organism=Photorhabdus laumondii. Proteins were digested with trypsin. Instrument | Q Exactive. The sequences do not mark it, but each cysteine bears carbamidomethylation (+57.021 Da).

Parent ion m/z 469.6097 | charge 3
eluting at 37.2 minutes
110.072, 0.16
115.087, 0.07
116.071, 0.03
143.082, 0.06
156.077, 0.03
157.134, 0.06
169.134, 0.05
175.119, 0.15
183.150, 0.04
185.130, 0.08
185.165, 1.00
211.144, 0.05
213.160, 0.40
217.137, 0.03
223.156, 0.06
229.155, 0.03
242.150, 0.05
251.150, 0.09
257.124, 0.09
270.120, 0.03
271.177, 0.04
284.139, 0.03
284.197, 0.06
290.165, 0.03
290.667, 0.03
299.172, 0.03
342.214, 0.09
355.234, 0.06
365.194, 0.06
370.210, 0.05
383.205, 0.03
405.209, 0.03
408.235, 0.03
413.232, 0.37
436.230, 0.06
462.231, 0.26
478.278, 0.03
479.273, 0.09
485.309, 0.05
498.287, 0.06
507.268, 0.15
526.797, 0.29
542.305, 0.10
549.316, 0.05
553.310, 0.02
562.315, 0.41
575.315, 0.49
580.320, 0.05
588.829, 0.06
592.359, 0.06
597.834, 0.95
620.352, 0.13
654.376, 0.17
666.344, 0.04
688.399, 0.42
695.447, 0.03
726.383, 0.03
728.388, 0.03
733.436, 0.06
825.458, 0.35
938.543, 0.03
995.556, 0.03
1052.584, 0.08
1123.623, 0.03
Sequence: VLAAGGLHIIGTER (prob. 99%)
Mods: none
Precursor error: +2.2 ppm
Backbone bonds with an ion: 12 of 13
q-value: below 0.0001
Protein: Protein translocase subunit SecA (secA, Q7N156)
Taxon: Photorhabdus laumondii
Order taken from the database: T12-E13
Peak identities: 175.119 y1; 405.209 y3; 462.231 y4; 575.315 y5; 688.399 y6; 825.458 y7; 413.232 y7(2+); 938.543 y8; 995.556 y9; 498.287 y9(2+); 1052.584 y10; 526.797 y10(2+); 1123.623 y11; 562.315 y11(2+); 597.834 y12(2+); 654.376 y13(2+); 213.160 b2; 284.197 b3; 355.234 b4; 553.310 y11-H2O(2+); 588.829 y12-H2O(2+); 185.165 a2; 115.087 AA-CO internal; 143.082 AA internal; 157.134 LA-CO internal; 185.130 LA internal; 223.156 LH-CO internal; 251.150 LH internal; 257.124 AAGG internal; 299.172 AGGL internal; 365.194 GGLH internal; 110.072 H immonium